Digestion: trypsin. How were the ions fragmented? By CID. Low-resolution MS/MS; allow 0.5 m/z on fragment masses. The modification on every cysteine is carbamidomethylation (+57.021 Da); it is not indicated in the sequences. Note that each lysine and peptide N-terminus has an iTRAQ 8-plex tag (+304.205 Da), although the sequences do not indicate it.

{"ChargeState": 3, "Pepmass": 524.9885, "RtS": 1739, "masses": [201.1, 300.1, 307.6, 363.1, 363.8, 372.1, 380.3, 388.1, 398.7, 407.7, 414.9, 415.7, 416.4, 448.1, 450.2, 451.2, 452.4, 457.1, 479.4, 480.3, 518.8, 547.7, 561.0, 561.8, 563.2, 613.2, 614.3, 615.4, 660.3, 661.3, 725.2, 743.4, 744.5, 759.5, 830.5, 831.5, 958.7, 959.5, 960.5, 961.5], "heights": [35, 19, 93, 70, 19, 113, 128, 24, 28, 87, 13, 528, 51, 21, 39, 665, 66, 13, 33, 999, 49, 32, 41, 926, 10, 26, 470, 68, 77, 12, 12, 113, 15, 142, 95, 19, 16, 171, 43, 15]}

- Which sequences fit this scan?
  LLEVAEYK
Probability: 99%

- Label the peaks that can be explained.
  y2++ = 307.6 | y3++ = 372.1 | b4++ = 380.3 | y4-H2O++ = 398.7 | y4++ = 407.7 | b5++ = 415.7 | y5-H2O++ = 448.1 | y1 = 451.2 | y1 iso1 = 452.4 | b6++ = 480.3 | b7++ = 561.8 | y2 = 614.3 | y2 iso1 = 615.4 | b3 = 660.3 | b3 iso1 = 661.3 | y3 = 743.4 | y3 iso1 = 744.5 | b4 = 759.5 | b5 = 830.5 | b5 iso1 = 831.5 | b6 = 959.5 | b6 iso1 = 960.5

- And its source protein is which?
  Importin subunit alpha (SRP1, Q02821), residues 391 to 398.

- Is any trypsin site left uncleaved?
  Zero.